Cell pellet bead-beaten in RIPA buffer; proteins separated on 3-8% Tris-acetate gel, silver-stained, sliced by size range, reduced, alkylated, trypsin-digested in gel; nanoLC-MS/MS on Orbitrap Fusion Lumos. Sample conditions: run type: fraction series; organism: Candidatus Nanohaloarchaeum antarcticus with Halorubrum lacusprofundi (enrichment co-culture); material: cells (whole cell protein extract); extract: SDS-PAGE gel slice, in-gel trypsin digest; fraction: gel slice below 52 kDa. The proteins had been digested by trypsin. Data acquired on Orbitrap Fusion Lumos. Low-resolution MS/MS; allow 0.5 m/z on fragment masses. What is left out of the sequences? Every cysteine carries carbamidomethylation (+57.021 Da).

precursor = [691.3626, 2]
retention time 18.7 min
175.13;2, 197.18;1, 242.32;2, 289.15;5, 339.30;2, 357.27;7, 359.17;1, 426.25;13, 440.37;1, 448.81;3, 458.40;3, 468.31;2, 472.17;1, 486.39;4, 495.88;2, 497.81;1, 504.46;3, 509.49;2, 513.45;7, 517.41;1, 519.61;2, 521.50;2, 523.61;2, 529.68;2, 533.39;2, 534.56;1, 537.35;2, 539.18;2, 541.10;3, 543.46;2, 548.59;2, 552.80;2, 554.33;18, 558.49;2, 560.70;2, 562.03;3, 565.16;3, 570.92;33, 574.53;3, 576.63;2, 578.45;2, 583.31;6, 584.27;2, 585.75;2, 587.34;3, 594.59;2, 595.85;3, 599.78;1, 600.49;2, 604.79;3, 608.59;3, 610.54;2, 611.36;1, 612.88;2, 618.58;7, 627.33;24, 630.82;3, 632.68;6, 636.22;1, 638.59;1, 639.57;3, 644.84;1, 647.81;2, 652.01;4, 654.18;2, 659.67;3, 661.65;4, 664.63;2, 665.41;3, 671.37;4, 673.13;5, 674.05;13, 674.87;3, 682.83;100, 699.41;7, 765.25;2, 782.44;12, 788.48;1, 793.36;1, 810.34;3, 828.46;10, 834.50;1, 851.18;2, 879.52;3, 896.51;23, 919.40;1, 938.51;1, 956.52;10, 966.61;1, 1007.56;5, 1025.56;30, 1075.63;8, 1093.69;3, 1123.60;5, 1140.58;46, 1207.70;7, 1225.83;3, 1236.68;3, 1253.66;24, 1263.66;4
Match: KLDENVEKHNR
Match probability: 99%
Elemental formula: C57H96N20O20 | Share of listed intensity explained: 72% | Bond coverage: 10 of 10 | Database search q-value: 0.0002 | Stretches of unproven order: none
Annotation:
175.13,y1
289.15,y2
426.25,y3
554.33,y4
782.44,y6
896.51,y7
448.81,y7(2+)
1025.56,y8
513.45,y8(2+)
1140.58,y9
570.92,y9(2+)
1253.66,y10
627.33,y10(2+)
357.27,b3
486.39,b4
699.41,b6
828.46,b7
956.52,b8
1093.69,b9
1207.70,b10
665.41,y5-18
879.52,y7-17
1007.56,y8-18
1123.60,y9-17
1236.68,y10-17
583.31,b5-17
810.34,b7-18
1075.63,b9-18
671.37,a6
682.83,prec-18(2+)
584.27,b5-17 isotope